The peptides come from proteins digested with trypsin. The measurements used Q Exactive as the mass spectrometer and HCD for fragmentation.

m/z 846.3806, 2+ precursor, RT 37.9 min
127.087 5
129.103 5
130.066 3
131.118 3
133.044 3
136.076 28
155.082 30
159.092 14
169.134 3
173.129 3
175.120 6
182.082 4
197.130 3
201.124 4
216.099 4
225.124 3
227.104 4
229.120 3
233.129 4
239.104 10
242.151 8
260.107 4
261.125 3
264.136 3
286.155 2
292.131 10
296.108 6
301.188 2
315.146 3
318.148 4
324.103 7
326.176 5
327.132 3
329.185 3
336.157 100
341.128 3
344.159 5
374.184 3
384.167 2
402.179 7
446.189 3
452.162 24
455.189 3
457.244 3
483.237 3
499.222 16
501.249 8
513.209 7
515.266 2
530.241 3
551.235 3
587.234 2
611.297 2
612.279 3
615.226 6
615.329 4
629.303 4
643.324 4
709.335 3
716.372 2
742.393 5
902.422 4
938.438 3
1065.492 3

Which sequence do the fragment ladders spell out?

A precursor at m/z 846.3806 with charge 2+ means a neutral mass of 1690.747 Da.

y series, C-terminal residue first, counted from water plus a proton (19.018):
y1 182.082: +163.064 = Y
y2 239.104: +57.022 = G
y3 336.157: +97.053 = P
y4 499.222: +163.065 = Y
Taking the last y ion from MH+ leaves 1192.53 = an unresolved gap

b ladder, starting at 1.007 for a proton, read from the N-terminus:
b2 242.151: +241.144 = a gap that could be L/I + Q
b3 329.185: +87.034 = S
b? 457.244: +128.059 = a gap that could be Q, or A + G
b? 643.324: +186.080 = W
b? 742.393: +99.069 = V
b? 902.422: +160.029 = C(+57.02)
b? 1065.492: +163.070 = Y

From b 1065.492, y 499.222 and the neutral mass: 128.05 = Q

These singly charged ions give only part of the sequence: [gap 241.144]S[gap 128.059]WVC(+57.02)YQYPGY.

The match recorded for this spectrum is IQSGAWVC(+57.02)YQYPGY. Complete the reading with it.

IQ weighs 241.143, for the gap of 241.144.
GA weighs 128.059, for the gap of 128.059.
The whole peptide comes to 1690.745 Da, against 1690.747 measured.

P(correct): 99%
Assigned peaks:
127.087 internal PG-CO
133.044 Imm-C(cam)
136.076 Imm-Y
155.082 internal PG
159.092 Imm-W
182.082 y1
216.099 internal QS
225.124 b2-NH3
233.129 internal YP-CO
239.104 y2
242.151 b2
260.107 internal VC(+57.02)
261.125 internal YP
264.136 internal YQ-CO
286.155 internal WV
292.131 internal YQ
296.108 internal C(+57.02)Y-CO
301.188 a3
315.146 internal GAW
318.148 y3-H2O
324.103 internal C(+57.02)Y
329.185 b3
336.157 y3
344.159 internal QSGA
402.179 internal SGAW
446.189 internal WVC(+57.02)
452.162 internal C(+57.02)YQ
457.244 b5
499.222 y4
551.235 internal VC(+57.02)YQ
615.226 internal C(+57.02)YQY
615.329 a6
643.324 b6
742.393 b7
902.422 b8
1065.492 b9